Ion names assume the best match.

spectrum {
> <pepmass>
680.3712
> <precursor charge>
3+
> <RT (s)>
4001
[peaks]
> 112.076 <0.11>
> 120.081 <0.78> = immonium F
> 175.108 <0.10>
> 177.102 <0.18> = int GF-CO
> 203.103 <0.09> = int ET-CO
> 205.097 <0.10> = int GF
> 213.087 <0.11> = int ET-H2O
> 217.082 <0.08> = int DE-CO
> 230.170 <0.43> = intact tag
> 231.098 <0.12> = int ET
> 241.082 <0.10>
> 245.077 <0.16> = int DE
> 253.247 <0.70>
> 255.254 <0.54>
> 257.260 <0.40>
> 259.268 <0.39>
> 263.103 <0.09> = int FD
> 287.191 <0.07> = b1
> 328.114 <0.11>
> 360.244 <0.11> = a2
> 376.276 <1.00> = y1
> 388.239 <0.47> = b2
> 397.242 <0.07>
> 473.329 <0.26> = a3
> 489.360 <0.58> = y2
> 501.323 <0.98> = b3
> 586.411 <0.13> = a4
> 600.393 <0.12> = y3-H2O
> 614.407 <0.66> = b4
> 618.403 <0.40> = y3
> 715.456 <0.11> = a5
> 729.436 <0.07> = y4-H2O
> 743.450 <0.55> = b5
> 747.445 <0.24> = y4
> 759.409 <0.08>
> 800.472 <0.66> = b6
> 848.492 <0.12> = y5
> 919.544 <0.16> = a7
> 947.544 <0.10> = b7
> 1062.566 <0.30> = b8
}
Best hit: [+229.1629]-GTIIEGFDETEELK[+229.1629] [99%]
Modifications: a TMT 6/10/11-plex tag on the N-terminus and a TMT 6/10/11-plex tag on K14
Elemental formula: C85[13C]8H149N17[15N]2O31
Calculated mass: 2038.0876 Da
Share of listed intensity explained: 78%
Cleavages seen: 13 of 13
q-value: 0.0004
Source protein: Transmembrane protein (KIW84_061411, A0A9D4W477)

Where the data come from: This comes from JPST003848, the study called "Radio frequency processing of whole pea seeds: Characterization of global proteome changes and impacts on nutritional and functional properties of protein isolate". The sample is from Lathyrus oleraceus subsp. oleraceus. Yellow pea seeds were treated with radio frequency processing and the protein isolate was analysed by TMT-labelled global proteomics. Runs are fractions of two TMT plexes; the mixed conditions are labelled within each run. Sample details: material: seed protein isolate. Digestion protease: trypsin. Acquisition was done on Q Exactive.